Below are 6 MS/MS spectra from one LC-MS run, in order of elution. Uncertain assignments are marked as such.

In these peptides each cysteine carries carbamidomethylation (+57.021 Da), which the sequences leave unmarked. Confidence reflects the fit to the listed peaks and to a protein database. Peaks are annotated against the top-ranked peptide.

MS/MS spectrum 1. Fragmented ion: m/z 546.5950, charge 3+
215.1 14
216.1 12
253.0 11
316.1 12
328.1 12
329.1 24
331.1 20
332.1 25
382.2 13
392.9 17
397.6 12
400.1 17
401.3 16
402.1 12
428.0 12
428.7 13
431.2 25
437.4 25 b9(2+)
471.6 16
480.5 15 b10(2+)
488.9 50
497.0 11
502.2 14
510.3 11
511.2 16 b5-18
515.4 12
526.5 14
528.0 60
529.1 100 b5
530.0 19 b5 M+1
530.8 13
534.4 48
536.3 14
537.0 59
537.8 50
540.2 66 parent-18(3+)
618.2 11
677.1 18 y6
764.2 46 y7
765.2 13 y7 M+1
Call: VGKEDTTAASQEDTGK with an M+1 precursor
Assignment confidence: 40%

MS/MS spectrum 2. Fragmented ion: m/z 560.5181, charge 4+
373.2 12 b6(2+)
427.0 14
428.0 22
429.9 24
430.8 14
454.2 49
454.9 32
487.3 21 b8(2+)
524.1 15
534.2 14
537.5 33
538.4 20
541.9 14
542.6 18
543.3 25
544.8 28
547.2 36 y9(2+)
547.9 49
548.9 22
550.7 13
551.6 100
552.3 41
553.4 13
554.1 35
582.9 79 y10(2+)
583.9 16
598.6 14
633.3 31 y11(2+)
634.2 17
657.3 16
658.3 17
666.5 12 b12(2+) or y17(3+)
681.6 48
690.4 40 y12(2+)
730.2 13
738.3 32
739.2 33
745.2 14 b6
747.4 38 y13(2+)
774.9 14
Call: KLGEMWNNTAADDKQPYEK with an M+1 precursor
Assignment confidence: 40%

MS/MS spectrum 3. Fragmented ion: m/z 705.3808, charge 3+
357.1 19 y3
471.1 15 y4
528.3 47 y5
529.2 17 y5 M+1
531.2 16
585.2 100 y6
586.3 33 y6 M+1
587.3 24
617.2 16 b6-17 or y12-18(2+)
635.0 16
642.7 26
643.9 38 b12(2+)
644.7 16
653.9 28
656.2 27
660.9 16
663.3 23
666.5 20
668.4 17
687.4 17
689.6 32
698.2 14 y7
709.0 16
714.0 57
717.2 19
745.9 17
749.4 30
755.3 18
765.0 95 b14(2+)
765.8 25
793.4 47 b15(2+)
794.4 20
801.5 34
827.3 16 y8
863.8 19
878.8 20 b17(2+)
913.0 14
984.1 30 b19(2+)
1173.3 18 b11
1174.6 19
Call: SDFNGLNNVLVIELGGNPLK with an M+1 precursor
Assignment confidence: 90%

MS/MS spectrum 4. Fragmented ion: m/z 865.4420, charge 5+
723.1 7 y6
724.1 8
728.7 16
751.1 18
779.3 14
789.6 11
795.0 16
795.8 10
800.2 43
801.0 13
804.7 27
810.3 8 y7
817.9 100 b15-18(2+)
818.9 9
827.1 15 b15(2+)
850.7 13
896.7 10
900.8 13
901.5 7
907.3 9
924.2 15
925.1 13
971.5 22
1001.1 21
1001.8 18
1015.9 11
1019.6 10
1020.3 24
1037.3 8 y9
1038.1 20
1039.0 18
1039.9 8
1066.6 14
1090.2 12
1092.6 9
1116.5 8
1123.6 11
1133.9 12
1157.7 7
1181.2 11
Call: RAALPSHVVTMLDNFPTNLHPMSQLSAAITALNSESNFAR with an M+1 precursor
Assignment confidence: 55%
Next best: RAALPSHVVTMLDNFPTNLHPMSQ[+0.9840]LSAAITALNSESNFAR (5%); RAALPSHVVTMLDNFPTNLHPMSQLSAAITALN[+0.9840]SESNFAR (5%)

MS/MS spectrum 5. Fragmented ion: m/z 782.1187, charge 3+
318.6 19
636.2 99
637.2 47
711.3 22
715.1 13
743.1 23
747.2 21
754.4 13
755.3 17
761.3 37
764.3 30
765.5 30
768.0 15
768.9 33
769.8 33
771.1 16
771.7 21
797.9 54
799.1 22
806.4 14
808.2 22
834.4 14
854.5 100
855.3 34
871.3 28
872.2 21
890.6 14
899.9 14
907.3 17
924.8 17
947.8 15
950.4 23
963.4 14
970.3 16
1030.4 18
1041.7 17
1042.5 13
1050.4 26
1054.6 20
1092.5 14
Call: no reliable match

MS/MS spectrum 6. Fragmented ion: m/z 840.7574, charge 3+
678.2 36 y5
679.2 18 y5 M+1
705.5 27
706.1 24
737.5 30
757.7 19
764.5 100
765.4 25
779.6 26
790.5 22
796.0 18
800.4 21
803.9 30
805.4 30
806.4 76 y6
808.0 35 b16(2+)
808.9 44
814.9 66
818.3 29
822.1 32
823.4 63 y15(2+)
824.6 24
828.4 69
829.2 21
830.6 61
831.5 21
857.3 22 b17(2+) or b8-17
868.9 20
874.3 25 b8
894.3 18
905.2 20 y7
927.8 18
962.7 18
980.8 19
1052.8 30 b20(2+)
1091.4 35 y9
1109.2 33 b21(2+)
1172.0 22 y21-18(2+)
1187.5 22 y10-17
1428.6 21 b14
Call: TGILMLNMGGPETLGEVQDFLQR with an M+1 precursor
Assignment confidence: 60%

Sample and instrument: The digest was prepared with trypsin. Fragmentation: CID. Fragment m/z values are accurate only to about 0.5.